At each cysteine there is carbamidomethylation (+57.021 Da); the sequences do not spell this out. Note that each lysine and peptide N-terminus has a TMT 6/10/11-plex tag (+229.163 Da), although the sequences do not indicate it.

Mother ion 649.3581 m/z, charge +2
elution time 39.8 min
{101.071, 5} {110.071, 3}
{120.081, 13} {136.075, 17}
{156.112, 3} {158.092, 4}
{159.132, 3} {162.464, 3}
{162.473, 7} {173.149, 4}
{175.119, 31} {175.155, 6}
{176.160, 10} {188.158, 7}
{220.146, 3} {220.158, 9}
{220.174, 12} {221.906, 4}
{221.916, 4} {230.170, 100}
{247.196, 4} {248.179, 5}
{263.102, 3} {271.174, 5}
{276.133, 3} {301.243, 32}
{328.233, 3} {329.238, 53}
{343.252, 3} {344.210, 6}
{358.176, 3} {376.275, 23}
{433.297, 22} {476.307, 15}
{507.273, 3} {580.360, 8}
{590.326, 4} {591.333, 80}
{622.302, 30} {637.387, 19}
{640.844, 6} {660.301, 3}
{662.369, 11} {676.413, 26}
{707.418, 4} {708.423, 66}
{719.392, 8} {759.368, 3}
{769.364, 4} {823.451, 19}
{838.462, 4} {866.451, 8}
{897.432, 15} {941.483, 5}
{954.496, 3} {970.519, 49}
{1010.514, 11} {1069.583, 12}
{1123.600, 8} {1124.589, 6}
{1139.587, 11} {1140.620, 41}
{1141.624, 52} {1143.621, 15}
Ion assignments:
- 230.170: intact tag
- 175.119: y1
- 622.302: b3
- 676.413: y5
- 136.075: imm. Y
- 897.432: b5
- 120.081: imm. F
- 1010.514: b6
- 1123.600: b7
- 344.210: b1
- 640.844: parent-NH3++
- 271.174: y2-NH3
- 101.071: imm. Q
- 158.092: y1-NH3
- 769.364: b4
- 954.496: y7
- 507.273: b2
Assignment: NYDFQLLR
Match confidence: near certain
Precursor error: -1.0 ppm
Matched intensity: 30%
Backbone bonds with an ion: 7 of 7
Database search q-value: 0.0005
From protein: YcaO domain-containing protein (E8L03_18215, A0ABX6NKT8)
Protein positions: 416-423
Protein's organism: Oceanidesulfovibrio marinus
Stretches of unproven order: none
Another precursor seems to contribute: VFDAGFGK, 2+, precursor 649.88. Ions: y1 376.275, y2 433.297, b2 476.307, b3 591.333, y4 637.387, b4 662.369, y5 708.423, b5 719.392, y6 823.451, y7 970.519

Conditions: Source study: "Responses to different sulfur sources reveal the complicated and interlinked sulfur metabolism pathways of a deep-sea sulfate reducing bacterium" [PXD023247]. In terms of species, the sample is from Oceanidesulfovibrio marinus. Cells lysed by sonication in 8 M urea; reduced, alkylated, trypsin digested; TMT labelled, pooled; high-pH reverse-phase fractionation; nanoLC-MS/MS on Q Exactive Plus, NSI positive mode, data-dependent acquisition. Conditions of this sample: run type: fraction series; strain: CS1; material: cells. Proteolysis was carried out with trypsin. Acquisition: HCD on Q Exactive Plus.